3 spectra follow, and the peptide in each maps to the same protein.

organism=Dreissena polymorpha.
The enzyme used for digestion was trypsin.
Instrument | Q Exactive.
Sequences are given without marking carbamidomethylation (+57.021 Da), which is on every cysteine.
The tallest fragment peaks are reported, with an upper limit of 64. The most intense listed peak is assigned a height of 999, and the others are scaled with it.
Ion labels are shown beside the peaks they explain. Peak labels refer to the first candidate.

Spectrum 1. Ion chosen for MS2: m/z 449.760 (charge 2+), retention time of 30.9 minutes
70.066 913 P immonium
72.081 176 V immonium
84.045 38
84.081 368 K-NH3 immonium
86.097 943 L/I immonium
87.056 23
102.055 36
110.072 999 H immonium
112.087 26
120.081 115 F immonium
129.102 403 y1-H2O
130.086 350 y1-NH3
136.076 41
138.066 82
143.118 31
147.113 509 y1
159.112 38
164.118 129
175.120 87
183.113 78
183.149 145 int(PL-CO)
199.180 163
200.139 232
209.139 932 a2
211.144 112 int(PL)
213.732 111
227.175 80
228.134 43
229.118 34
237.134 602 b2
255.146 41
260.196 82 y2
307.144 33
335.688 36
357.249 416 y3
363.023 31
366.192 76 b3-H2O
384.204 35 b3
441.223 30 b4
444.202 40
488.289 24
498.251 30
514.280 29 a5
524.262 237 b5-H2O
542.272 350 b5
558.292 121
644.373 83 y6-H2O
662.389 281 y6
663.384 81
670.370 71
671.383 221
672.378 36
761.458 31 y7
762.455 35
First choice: HVFGTPLK [99%]

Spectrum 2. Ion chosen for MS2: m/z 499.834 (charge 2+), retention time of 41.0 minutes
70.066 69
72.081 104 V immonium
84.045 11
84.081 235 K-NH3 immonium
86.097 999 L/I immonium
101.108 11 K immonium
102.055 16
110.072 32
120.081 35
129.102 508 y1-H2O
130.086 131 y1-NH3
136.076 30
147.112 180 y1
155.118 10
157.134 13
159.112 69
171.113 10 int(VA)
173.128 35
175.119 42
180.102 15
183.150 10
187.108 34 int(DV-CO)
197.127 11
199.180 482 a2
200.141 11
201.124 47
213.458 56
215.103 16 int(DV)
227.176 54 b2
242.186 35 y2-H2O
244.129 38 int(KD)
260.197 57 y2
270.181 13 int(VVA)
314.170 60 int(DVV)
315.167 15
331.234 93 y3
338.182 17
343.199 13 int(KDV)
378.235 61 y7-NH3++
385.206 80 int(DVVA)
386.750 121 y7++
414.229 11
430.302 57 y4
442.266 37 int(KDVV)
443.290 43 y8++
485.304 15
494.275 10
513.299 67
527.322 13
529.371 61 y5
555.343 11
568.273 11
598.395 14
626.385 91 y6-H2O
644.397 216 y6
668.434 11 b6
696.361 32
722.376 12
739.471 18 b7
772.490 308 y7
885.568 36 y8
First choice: LIKDVVALK [99%]

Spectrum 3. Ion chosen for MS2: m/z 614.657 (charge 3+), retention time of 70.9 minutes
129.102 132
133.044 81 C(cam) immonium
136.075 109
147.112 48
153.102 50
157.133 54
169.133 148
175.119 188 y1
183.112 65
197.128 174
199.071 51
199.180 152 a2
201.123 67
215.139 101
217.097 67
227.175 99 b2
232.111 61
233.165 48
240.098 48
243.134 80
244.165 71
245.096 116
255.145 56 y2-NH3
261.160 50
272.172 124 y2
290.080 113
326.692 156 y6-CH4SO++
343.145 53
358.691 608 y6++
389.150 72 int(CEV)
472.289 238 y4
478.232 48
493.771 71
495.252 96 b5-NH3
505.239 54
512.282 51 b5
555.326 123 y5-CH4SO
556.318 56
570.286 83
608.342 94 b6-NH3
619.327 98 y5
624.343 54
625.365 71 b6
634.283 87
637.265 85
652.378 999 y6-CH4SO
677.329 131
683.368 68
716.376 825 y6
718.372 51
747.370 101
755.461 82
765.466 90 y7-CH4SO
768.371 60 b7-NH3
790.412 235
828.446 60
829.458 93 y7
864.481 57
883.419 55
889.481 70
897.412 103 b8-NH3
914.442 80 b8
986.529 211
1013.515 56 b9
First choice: LLNNGLCEVIPM(ox)TVPR [99%]

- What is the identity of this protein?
  Coronin (DPMN_178952, A0A9D4EDQ1).

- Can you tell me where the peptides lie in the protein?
  HVFGTPLK (12-19), LLNNGLCEVIPMTVPR (337-352), LIKDVVALK (508-516).

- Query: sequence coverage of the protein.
  The coverage comes to 33 of 561 residues, or 6%.